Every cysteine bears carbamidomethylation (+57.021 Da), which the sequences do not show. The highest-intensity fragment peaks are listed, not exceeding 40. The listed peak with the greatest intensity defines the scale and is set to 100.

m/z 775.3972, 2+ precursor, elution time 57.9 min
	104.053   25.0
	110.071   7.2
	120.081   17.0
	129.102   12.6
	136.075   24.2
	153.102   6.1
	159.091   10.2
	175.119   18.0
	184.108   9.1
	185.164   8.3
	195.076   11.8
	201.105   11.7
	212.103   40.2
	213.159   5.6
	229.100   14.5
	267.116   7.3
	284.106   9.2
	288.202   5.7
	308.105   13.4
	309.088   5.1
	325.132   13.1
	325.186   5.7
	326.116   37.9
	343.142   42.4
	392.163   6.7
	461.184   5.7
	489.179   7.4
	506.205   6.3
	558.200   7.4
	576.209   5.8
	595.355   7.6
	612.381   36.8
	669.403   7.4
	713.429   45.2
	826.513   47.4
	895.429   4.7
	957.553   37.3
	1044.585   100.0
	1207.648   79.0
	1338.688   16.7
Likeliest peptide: NPMYSMITPNILR [high]
PTMs: none
Protein: Complement C3 (C3, Q2UVX4)
Residues: 23-35
Organism: Bos taurus
Peptide ends: one end was not made by the enzyme
Order taken from the database: N1-P2, P9-I11
Peaks accounted for:
104.053,immonium M
136.075,immonium Y
175.119,y1
184.108,a2
195.076,b2-NH3
201.105,PM-CO internal
212.103,b2
229.100,PM internal
288.202,y2
325.132,b3-H2O
325.186,PNI internal
326.116,b3-NH3
343.142,b3
392.163,PMY internal
489.179,b4-NH3
506.205,b4
576.209,b5-NH3
595.355,y5-NH3
612.381,y5
713.429,y6
826.513,y7
957.553,y8
1044.585,y9
1207.648,y10
1338.688,y11

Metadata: The study covers Homo sapiens and Mycobacterium tuberculosis H37Rv. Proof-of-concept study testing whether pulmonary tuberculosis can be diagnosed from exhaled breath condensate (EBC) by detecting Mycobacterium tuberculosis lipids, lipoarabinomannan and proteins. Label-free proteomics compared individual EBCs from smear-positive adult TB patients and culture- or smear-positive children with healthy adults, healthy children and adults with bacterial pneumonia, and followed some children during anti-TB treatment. Protease: trypsin. Run on Q Exactive HF-X.